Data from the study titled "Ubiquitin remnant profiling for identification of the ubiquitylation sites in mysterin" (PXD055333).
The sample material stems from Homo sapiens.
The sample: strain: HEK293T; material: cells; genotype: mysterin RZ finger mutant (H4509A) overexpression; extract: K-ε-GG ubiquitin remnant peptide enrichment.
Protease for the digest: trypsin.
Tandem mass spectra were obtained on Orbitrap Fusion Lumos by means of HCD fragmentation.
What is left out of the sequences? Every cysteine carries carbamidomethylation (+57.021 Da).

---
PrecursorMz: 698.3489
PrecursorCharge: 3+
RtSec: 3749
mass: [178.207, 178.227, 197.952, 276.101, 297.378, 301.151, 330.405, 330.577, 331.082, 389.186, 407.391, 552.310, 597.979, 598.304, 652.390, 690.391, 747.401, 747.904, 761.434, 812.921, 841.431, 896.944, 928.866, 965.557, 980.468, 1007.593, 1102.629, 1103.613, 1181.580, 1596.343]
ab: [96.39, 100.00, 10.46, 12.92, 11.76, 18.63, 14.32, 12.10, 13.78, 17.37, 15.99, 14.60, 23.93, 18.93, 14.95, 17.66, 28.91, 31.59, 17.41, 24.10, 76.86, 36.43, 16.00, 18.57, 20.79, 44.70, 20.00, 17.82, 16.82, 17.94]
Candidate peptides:
  [Gln->pyro-Glu]-QTAQGMDYLHAK[GG]NIIHR - probable, 90%
Mods: cyclisation to pyroglutamate on the N-terminus and a diglycine remnant of ubiquitin on K12
Calculated monoisotopic mass: 2092.0272 Da
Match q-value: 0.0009
Measured neutral mass: 2092.025 Da
Matched peaks:
ion	m/z
int(TAQ)	301.151
y5	652.390
y11²⁺	747.401
y11²⁺ isotope	747.904
y12²⁺	812.921
y13²⁺	841.431
y14-NH3²⁺	896.944
y7	965.557
y8	1102.629